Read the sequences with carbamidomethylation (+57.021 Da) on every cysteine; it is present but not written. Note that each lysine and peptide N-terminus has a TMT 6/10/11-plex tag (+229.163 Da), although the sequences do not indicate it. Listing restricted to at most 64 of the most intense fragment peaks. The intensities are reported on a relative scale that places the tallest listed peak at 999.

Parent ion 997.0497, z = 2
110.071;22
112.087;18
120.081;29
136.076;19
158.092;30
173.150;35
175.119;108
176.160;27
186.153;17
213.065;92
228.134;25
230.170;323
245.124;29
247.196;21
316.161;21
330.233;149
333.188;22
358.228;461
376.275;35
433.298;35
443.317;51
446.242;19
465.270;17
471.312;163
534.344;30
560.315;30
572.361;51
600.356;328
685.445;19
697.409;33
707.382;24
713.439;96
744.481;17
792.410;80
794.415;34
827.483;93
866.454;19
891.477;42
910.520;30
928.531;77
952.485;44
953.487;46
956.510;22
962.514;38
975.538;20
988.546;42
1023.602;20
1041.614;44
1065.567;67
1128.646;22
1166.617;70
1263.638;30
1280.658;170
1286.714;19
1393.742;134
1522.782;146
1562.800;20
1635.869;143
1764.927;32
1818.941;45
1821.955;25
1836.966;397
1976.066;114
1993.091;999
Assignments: 112.087 [immonium R-NH3]; 120.081 [immonium F]; 158.092 [y1-NH3]; 175.119 [y1]; 228.134 [int IN]; 230.170 [cleaved tag]; 245.124 [y2-NH3]; 316.161 [y3-NH3]; 330.233 [a1]; 333.188 [y3]; 358.228 [b1]; 443.317 [a2]; 471.312 [b2]; 560.315 [y6]; 572.361 [a3]; 600.356 [b3]; 685.445 [a4]; 707.382 [y7]; 713.439 [b4]; 794.415 [y8]; 827.483 [b5]; 910.520 [b6-H2O]; 928.531 [b6]; 952.485 [y10]; 953.487 [y10 13C]; 1023.602 [b7-H2O]; 1041.614 [b7]; 1065.567 [y11]; 1128.646 [b8]; 1166.617 [y12]; 1263.638 [y13-NH3]; 1280.658 [y13]; 1286.714 [b10]; 1393.742 [y14]; 1522.782 [y15]; 1635.869 [y16]; 1993.091 [parent]
Candidates, best first:
1. QIEINTISASFGGLASR, 99%
Elemental formula: C84[13C]4H146N23[15N]O28
Theoretical neutral mass: 1992.0843 Da
Precursor mass error: +0.3 ppm
Matched intensity: 76%
Cleavages seen: 13 of 16
Source protein: Glutathione synthetase (GSS, P48637)
Location: 142-158
Protein's organism: Homo sapiens
Order not shown by the fragments: G12-L14, A15-S16

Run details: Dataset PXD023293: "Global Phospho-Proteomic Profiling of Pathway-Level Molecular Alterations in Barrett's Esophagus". The sample material stems from Homo sapiens. Conditions of this sample: material: esophageal biopsy; multiplexed: Barrett's esophagus, paired adjacent normal and non-Barrett's control biopsies. Proteolytic enzyme: trypsin. MS used: Q Exactive HF-X. Multiply charged fragments may be listed at their singly charged m/z, since the data were charge-deconvoluted.